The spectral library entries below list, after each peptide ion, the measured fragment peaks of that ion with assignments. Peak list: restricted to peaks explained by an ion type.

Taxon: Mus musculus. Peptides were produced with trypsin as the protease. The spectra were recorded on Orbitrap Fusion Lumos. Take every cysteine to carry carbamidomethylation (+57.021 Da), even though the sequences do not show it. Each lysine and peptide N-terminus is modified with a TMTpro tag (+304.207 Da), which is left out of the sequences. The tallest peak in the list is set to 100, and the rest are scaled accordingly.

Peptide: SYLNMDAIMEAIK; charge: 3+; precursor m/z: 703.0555
- moz = 104.053, y = 40, assignment = M immonium
- moz = 136.077, y = 11, assignment = Y immonium
- moz = 233.096, y = 7, assignment = internal ME-CO
- moz = 246.092, y = 8, assignment = internal NM
- moz = 247.077, y = 11, assignment = internal MD
- moz = 261.090, y = 18, assignment = internal ME
- moz = 305.216, y = 11, assignment = tag ion
- moz = 318.113, y = 6, assignment = internal MDA
- moz = 332.129, y = 10, assignment = internal MEA
- moz = 361.120, y = 12, assignment = internal NMD
- moz = 392.248, y = 14, assignment = b1
- moz = 451.322, y = 95, assignment = y1
- moz = 527.319, y = 6, assignment = a2
- moz = 555.313, y = 58, assignment = b2
- moz = 564.406, y = 54, assignment = y2
- moz = 635.443, y = 34, assignment = y3
- moz = 640.401, y = 8, assignment = a3
- moz = 668.395, y = 62, assignment = b3
- moz = 754.447, y = 5, assignment = a4
- moz = 764.488, y = 17, assignment = y4
- moz = 782.441, y = 100, assignment = b4
- moz = 895.526, y = 20, assignment = y5
- moz = 913.487, y = 7, assignment = b5
- moz = 1011.483, y = 5, assignment = b6-NH3
- moz = 1028.508, y = 51, assignment = b6
- moz = 1099.546, y = 70, assignment = b7
Probability: 99%

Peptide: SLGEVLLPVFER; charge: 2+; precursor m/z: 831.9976
- moz = 120.082, y = 38, assignment = F immonium
- moz = 158.093, y = 14, assignment = y1-NH3
- moz = 169.135, y = 18, assignment = internal PV-CO
- moz = 175.120, y = 93, assignment = y1
- moz = 197.130, y = 32, assignment = internal PV
- moz = 305.217, y = 32, assignment = tag ion
- moz = 344.200, y = 13, assignment = internal PVF
- moz = 392.250, y = 45, assignment = b1
- moz = 434.203, y = 25, assignment = y3-NH3
- moz = 451.233, y = 18, assignment = y3
- moz = 505.328, y = 16, assignment = b2
- moz = 630.328, y = 44, assignment = y5-NH3
- moz = 647.355, y = 75, assignment = y5
- moz = 663.404, y = 16, assignment = a4
- moz = 691.400, y = 69, assignment = b4
- moz = 760.438, y = 24, assignment = y6
- moz = 790.474, y = 100, assignment = b5
- moz = 873.527, y = 41, assignment = y7
- moz = 903.546, y = 72, assignment = b6
- moz = 972.599, y = 45, assignment = y8
- moz = 1016.628, y = 29, assignment = b7
- moz = 1101.647, y = 20, assignment = y9
- moz = 1158.661, y = 44, assignment = y10
- moz = 1271.743, y = 40, assignment = y11
Probability: 99%

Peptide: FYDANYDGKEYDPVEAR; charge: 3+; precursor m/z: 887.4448
- moz = 136.076, y = 5, assignment = Y immonium
- moz = 158.093, y = 3, assignment = y1-NH3
- moz = 169.134, y = 3, assignment = internal PV-CO
- moz = 175.120, y = 12, assignment = y1
- moz = 197.130, y = 2, assignment = internal PV
- moz = 246.157, y = 20, assignment = y2
- moz = 305.216, y = 6, assignment = tag ion
- moz = 326.172, y = 3, assignment = internal PVE
- moz = 375.201, y = 2, assignment = y3
- moz = 397.210, y = 2, assignment = internal PVEA
- moz = 424.290, y = 4, assignment = a1
- moz = 452.284, y = 8, assignment = b1
- moz = 553.313, y = 2, assignment = y5-H2O
- moz = 554.298, y = 5, assignment = y5-NH3
- moz = 571.322, y = 100, assignment = y5
- moz = 615.344, y = 2, assignment = b2
- moz = 686.352, y = 2, assignment = y6
- moz = 730.377, y = 13, assignment = b3
- moz = 734.395, y = 6, assignment = y10^2+
- moz = 801.413, y = 3, assignment = b4
- moz = 849.413, y = 3, assignment = y7
- moz = 897.467, y = 7, assignment = b10-H2O^2+
- moz = 915.456, y = 4, assignment = b5
- moz = 978.466, y = 3, assignment = y8
- moz = 1045.503, y = 3, assignment = b12^2+
- moz = 1078.518, y = 2, assignment = b6
- moz = 1193.553, y = 4, assignment = b7
- moz = 1467.776, y = 2, assignment = y10
Probability: 99%